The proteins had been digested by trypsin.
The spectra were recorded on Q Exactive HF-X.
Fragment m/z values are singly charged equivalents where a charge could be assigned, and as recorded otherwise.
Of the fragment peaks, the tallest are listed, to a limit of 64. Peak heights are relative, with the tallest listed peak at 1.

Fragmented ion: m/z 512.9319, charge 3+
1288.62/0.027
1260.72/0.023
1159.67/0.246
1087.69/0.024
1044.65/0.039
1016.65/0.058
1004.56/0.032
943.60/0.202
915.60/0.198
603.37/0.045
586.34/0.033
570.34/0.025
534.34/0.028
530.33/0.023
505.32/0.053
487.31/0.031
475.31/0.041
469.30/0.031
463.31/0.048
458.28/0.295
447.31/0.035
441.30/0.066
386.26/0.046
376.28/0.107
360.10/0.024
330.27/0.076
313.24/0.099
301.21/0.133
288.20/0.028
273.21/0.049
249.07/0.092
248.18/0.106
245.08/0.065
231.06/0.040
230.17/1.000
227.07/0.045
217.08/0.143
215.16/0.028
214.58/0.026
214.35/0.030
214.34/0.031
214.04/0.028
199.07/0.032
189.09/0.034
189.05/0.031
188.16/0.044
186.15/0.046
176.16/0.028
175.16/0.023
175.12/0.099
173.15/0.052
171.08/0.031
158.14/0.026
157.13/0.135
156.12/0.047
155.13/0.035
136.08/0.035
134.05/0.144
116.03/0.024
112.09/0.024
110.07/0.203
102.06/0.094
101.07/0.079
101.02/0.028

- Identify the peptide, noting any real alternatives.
  1) (tmt)-K(succ)QK(tmt)TDEDD: 90%

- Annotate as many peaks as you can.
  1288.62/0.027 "unassigned"
1260.72/0.023 "unassigned"
1159.67/0.246 "b5"
1087.69/0.024 "unassigned"
1044.65/0.039 "b4"
1016.65/0.058 "a4"
1004.56/0.032 "unassigned"
943.60/0.202 "b3"
915.60/0.198 "a3"
603.37/0.045 "unassigned"
586.34/0.033 "b2"
570.34/0.025 "unassigned"
534.34/0.028 "unassigned"
530.33/0.023 "unassigned"
505.32/0.053 "unassigned"
487.31/0.031 "unassigned"
475.31/0.041 "unassigned"
469.30/0.031 "unassigned"
463.31/0.048 "unassigned"
458.28/0.295 "b1"
447.31/0.035 "unassigned"
441.30/0.066 "unassigned"
386.26/0.046 "unassigned"
376.28/0.107 "unassigned"
360.10/0.024 "y3-H2O"
330.27/0.076 "unassigned"
313.24/0.099 "unassigned"
301.21/0.133 "unassigned"
288.20/0.028 "unassigned"
273.21/0.049 "unassigned"
249.07/0.092 "y2"
248.18/0.106 "unassigned"
245.08/0.065 "unassigned"
231.06/0.040 "y2-H2O"
230.17/1.000 "cleaved tag"
227.07/0.045 "unassigned"
217.08/0.143 "unassigned"
215.16/0.028 "unassigned"
214.58/0.026 "unassigned"
214.35/0.030 "unassigned"
214.34/0.031 "unassigned"
214.04/0.028 "unassigned"
199.07/0.032 "unassigned"
189.09/0.034 "unassigned"
189.05/0.031 "unassigned"
188.16/0.044 "unassigned"
186.15/0.046 "unassigned"
176.16/0.028 "unassigned"
175.16/0.023 "unassigned"
175.12/0.099 "unassigned"
173.15/0.052 "unassigned"
171.08/0.031 "unassigned"
158.14/0.026 "unassigned"
157.13/0.135 "unassigned"
156.12/0.047 "unassigned"
155.13/0.035 "unassigned"
136.08/0.035 "unassigned"
134.05/0.144 "y1"
116.03/0.024 "y1-H2O"
112.09/0.024 "unassigned"
110.07/0.203 "unassigned"
102.06/0.094 "imm E"
101.07/0.079 "imm Q"
101.02/0.028 "unassigned"